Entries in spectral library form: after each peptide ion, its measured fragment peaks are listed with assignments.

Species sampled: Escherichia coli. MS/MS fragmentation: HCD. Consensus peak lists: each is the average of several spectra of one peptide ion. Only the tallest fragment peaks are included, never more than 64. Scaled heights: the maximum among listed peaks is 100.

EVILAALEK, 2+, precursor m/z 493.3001
70.066 32
72.081 22 immonium V
74.061 4
84.045 5 immonium E-18
84.081 4 immonium K-17
86.097 100 immonium L/I
102.055 5 a1
104.053 80
110.072 5
120.081 17
124.519 5
124.524 3
124.528 6
124.540 9
124.549 10
124.556 5
124.567 9
124.580 4
124.586 3
129.102 6 y1-18
130.086 4 y1-17
136.076 9
141.102 4
147.113 9 y1
158.100 10
175.119 3
179.048 4
183.113 10
183.149 3
185.165 3
192.102 5
197.128 6
199.180 9
201.123 20 a2
203.102 12
203.121 95
211.108 3 b2-18
215.139 6
217.134 7
229.118 7 b2
231.098 9
231.116 92
233.164 4
236.070 4
237.123 6
245.129 5
258.145 3 y2-18
263.142 89
276.155 5 y2
301.783 9
312.169 3
324.192 4 b3-18
360.694 5
362.156 7
389.238 3 y3
460.276 6 y4
498.198 3
531.313 13 y5
588.299 4
623.329 8
644.397 8 y6
655.344 3
720.382 3
757.481 3 y7
Match confidence: 0.99